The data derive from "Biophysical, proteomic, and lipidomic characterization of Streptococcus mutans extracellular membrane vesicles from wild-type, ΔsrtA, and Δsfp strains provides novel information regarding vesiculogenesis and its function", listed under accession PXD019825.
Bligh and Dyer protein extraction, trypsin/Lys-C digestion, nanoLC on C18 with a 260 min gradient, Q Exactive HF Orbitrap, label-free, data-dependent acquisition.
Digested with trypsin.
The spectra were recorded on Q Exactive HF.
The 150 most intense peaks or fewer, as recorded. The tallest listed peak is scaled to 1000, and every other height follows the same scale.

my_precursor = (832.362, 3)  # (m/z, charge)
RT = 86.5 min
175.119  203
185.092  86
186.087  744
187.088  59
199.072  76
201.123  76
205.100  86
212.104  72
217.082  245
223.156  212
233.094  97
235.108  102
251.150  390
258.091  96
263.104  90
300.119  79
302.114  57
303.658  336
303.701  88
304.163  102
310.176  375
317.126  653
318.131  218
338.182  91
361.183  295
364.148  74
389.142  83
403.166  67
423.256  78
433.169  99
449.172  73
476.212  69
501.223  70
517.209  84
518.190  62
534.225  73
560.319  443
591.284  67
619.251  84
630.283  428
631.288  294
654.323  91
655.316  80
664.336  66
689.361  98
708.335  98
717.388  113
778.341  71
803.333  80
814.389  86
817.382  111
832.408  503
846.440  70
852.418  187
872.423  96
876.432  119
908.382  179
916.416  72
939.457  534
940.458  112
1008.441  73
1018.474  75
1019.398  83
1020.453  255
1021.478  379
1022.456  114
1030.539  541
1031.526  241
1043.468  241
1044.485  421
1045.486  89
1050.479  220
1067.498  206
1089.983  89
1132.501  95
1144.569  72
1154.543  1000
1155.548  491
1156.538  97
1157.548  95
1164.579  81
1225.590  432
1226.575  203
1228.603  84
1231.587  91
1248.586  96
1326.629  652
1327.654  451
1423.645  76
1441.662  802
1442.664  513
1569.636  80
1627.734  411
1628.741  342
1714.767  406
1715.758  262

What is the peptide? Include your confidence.
- NAMTTDFSWDTASQSYEHLYK: 0.99

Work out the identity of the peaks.
b2: 186.09
internal TD-H2O: 199.07
internal MT-CO: 205.10
internal TD: 217.08
internal HL-CO: 223.16
internal MT: 233.09
internal FS: 235.11
internal HL: 251.15
internal DF: 263.10
internal TTD-H2O: 300.12
internal WD: 302.11
y2: 310.18
b3: 317.13
internal TTD: 318.13
internal TDF: 364.15
internal SWD: 389.14
y3: 423.26
internal MTTD: 449.17
y4: 560.32
y5: 689.36
y6: 852.42
y7: 939.46
y7 13C: 940.46
y8-NH3: 1050.48
y18 2+: 1089.98
y9: 1154.54
y9 13C: 1155.55
y10: 1225.59
y11: 1326.63
y12-H2O: 1423.65
y12: 1441.66
y12 13C: 1442.66
y13: 1627.73
y13 13C: 1628.74
y14: 1714.77
y14 13C: 1715.76

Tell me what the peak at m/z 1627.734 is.
Peak at m/z 1627.734, assigned y13: the last 13 residues (WDTASQSYEHLYK), charge 1+.

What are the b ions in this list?
b2 and b3.

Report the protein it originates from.
Glycogen synthase (glgA, Q8CWX0), residues 453 to 473.

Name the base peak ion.
m/z 1154.543 corresponds to y9, i.e. the last 9 residues (SQSYEHLYK), charge 1+.